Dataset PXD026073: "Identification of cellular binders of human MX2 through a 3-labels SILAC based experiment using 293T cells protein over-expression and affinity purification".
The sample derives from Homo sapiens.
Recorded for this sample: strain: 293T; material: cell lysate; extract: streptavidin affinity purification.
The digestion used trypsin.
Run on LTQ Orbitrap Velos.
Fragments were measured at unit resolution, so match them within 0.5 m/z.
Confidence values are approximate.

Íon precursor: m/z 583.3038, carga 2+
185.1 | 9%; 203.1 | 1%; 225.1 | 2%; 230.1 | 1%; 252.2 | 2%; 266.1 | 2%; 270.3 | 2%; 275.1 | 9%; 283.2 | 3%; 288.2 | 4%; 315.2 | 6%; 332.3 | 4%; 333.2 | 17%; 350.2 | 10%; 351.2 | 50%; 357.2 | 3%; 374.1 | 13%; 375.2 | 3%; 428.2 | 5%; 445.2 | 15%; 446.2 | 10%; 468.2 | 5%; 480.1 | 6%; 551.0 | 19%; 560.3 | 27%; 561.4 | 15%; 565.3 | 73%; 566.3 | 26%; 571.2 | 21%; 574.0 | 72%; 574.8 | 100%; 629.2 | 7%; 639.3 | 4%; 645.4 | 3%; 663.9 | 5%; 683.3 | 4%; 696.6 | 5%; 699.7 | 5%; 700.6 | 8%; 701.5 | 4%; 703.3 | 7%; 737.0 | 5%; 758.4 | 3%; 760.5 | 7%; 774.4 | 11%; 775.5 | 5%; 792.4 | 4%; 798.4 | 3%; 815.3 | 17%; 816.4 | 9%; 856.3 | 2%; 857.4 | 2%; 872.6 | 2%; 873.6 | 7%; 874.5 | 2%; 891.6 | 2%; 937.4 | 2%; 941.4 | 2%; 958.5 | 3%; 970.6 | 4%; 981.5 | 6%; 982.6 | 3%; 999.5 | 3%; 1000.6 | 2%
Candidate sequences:
#1 NC(cam)VAIAADR(+10)R(+10) (0.99)
Mods: carbamidomethylation on C2, a heavy SILAC label on R9 and a heavy SILAC label on R10 | Chemical formula: C33[13C]12H80N10[15N]8O15S | Calculated monoisotopic mass: 1164.5937 Da | Backbone bonds with an ion: 6 of 9 | Source protein: Proteasome subunit beta type-3 (PSMB3, P49720) | Residues: 18-27 | Protein's organism: Homo sapiens | Precursor neutral mass: 1164.593 Da
Marked peaks: y1 at 185.1 | y2 at 351.2 | y7 at 792.4 | y8 at 891.6 | b2 at 275.1 | b3 at 374.1 | b4 at 445.2 | b6 at 629.2 | b8 at 815.3 | b9 at 981.5 | y2-H2O at 333.2 | y6-H2O at 703.3 | y7-H2O at 774.4 | b3-NH3 at 357.2 | b4-NH3 at 428.2 | b7-NH3 at 683.3 | parent-H2O 2+ at 574.0 | b3 isotope at 375.2 | b8 isotope at 816.4 | b9 isotope at 982.6